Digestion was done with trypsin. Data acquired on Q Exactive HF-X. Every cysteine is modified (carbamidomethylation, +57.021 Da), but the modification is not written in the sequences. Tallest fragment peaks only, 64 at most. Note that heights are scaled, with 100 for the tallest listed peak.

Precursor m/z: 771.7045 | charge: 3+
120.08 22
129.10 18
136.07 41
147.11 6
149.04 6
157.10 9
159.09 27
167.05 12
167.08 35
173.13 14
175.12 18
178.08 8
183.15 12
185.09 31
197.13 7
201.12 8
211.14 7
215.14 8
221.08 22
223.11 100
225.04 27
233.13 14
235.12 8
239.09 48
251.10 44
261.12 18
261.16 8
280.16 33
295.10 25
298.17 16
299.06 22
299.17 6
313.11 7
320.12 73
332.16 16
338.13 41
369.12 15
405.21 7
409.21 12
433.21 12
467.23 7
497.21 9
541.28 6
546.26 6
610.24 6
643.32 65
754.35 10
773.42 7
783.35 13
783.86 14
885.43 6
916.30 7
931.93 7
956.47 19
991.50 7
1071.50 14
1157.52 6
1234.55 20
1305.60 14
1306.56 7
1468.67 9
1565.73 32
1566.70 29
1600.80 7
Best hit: SYSLPSLPYAYDALEPHFDK
Posterior probability: 99%
Mods: none
Share of listed intensity explained: 69%
Residues the ladder does not order: S1-Y2, P5-L7, L14-E15, F18-D19
Annotated peaks: 223.11 [a2], 320.12 [b3-H2O], 643.32 [y5], 251.10 [b2], 136.07 [Imm-Y], 338.13 [b3], 167.08 [int PS-H2O], 280.16 [int SLP-H2O], 1565.73 [y13], 185.09 [int PS], 120.08 [Imm-F], 1234.55 [y10], 956.47 [y8], 261.12 [int PY], 129.10 [y1-H2O], 298.17 [int SLP], 332.16 [int PYA], 233.13 [int PY-CO], 1071.50 [y9], 173.13 [int SL-CO], 1305.60 [y11], 783.35 [y13++], 409.21 [y3], 433.21 [b4-H2O], 183.15 [int LP-CO], 754.35 [y6-H2O], 157.10 [int PS-CO], 1468.67 [y12], 497.21 [int PHFD], 235.12 [int PH], 201.12 [int SL], 211.14 [int LP], 931.93 [y16++], 546.26 [y4], 147.11 [y1], 610.24 [int PYAYD], 885.43 [y7]